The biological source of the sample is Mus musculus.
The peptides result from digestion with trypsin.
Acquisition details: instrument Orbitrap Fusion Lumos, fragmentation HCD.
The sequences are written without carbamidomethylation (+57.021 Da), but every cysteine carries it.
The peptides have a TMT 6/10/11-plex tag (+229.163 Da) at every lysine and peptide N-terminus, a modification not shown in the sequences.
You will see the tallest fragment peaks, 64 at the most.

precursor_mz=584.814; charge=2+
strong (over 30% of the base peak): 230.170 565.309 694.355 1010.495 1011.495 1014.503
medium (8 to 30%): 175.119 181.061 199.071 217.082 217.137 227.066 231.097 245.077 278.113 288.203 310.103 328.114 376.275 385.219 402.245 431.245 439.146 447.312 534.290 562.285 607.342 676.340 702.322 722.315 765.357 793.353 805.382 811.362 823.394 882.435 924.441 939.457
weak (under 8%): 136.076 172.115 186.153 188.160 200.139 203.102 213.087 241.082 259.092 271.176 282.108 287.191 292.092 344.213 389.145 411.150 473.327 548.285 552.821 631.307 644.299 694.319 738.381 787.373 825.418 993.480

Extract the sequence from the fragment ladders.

Taking the precursor at m/z 584.814 with its charge of 2+, we get a neutral mass of 1167.613 Da.

We read the y series from the C-terminus, starting from water plus a proton (19.018):
y1 376.275: +357.257 = K(+229.16)
y2 447.312: +71.037 = A
y3 607.342: +160.030 = C(+57.02)
y4 738.381: +131.039 = M
y5 825.418: +87.037 = S
y6 882.435: +57.017 = G
Spacing between the final y ion and MH+: 286.19 = G with the terminal +229.16

Take a proton (1.007) as the start and read the b series from the N-terminus:
b1 287.191: +286.184 = G with the terminal +229.16
b2 344.213: +57.022 = G
b3 431.245: +87.032 = S
b4 562.285: +131.040 = M
b5 722.315: +160.030 = C(+57.02)
b6 793.353: +71.038 = A
MH+ - H2O - last b ion: 357.26 = K(+229.16)

The spectrum matches GGSMCAK, whose calculated mass is 1167.615 Da.

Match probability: 0.99
Assignments:
376.275,y1 +K
447.312,y2 +A
607.342,y3 +C
738.381,y4 +M
825.418,y5 +S
882.435,y6 +G
287.191,b1 +G
344.213,b2 +G
431.245,b3 +S
562.285,b4 +M
722.315,b5 +C
793.353,b6 +A
534.290,a4
694.319,a5
765.357,a6
230.170,intact tag